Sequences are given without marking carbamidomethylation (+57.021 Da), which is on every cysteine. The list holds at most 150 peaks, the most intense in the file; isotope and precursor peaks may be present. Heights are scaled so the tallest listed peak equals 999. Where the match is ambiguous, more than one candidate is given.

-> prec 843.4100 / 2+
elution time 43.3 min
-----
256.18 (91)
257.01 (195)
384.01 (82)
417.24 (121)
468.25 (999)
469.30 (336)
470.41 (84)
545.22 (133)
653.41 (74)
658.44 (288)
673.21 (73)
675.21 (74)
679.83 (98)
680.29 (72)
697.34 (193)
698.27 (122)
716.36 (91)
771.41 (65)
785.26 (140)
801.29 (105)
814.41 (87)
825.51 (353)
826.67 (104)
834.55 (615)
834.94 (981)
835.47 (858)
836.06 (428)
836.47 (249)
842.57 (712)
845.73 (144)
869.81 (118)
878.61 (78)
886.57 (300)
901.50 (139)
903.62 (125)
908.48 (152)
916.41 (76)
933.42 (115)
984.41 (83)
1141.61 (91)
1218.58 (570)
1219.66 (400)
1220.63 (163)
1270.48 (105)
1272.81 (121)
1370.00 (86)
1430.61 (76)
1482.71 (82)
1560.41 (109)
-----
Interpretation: RVPDTSENEIQVNGK (confidence 98%)
PTMs: none
Theoretical neutral mass: 1684.8380 Da
Cleavages seen: 7 of 14
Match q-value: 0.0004
Observed mass: 1684.805 Da
Ion assignments:
256.18  b2
417.24  y4
468.25  b4
469.30  b4 13C
545.22  y5
658.44  y6
785.26  b7
834.55  p-H2O++
901.50  y8
1141.61  b10
1218.58  y11
1219.66  y11 13C
1430.61  y13
1482.71  b13

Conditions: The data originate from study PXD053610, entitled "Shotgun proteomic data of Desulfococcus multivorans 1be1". Sample species: Desulfococcus multivorans DSM 2059. Conditions of this sample: strain: 1be1 (DSM 2059); material: cells; extract: whole-cell lysate, tryptic digest (soluble proteins, shotgun). The protein sample was treated with trypsin for digestion. Instrument for these spectra: Bruker Daltonics amaZon series. Expect fragment mass errors of up to 0.5 m/z.